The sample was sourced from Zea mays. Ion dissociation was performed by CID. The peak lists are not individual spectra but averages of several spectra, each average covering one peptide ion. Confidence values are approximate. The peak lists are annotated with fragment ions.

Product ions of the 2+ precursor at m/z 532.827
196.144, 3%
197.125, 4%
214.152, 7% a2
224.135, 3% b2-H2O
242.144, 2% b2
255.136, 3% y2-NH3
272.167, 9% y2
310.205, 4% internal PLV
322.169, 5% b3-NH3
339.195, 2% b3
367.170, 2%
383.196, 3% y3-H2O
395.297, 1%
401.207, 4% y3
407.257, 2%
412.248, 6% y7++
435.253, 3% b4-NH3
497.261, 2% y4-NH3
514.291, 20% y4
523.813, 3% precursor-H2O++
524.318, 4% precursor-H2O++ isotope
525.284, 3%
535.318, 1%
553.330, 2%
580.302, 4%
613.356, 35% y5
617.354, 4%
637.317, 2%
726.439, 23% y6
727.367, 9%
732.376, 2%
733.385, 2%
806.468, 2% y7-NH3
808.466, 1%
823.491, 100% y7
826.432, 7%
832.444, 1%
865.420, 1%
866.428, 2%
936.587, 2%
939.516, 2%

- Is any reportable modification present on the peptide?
  None to report.

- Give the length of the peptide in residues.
  Peptide length = 9 residues.

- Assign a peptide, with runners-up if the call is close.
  {"QLPLVLEPR": "near certain, 99%"}

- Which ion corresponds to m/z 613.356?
  The ion at m/z 613.356 is y5, corresponding to the last 5 residues (VLEPR), charge 1+.